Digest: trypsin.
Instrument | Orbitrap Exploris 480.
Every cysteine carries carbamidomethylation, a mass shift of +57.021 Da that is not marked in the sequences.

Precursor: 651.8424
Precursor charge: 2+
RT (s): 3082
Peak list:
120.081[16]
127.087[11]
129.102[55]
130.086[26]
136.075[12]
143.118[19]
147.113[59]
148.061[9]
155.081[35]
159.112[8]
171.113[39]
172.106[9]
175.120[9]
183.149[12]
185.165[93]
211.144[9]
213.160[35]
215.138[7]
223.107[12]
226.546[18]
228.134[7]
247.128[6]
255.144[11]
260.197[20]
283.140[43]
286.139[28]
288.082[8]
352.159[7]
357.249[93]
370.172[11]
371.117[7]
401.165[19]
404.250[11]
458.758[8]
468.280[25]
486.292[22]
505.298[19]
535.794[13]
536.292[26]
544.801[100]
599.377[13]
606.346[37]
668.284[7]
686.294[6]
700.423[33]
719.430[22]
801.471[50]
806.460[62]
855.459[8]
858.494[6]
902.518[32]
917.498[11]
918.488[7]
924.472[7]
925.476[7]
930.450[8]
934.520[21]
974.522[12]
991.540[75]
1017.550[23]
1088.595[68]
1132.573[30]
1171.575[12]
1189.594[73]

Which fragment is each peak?
357.25 y3, 1189.59 y11, 147.11 y1, 129.10 y1-H2O, 801.47 y7, 171.11 b2, 700.42 y6, 902.52 y8, 1132.57 y10, 286.14 b3, 130.09 y1-NH3, 468.28 y4-H2O, 1017.55 y9, 486.29 y4, 260.20 y2, 401.17 b4, 143.12 a2, 599.38 y5, 1171.58 y11-H2O, 288.08 internal-GDD, 686.29 b7-H2O

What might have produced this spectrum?
LGDDTTTIEPLK (confidence 0.99)
Likely also present: VLPGQSLTTGSLK, 2+, precursor 650.88. Ions: 213.16 b2, 404.25 y4, 505.30 y5, 606.35 y6, 719.43 y7, 806.46 y8, 934.52 y9, 991.54 y10, 1088.60 y11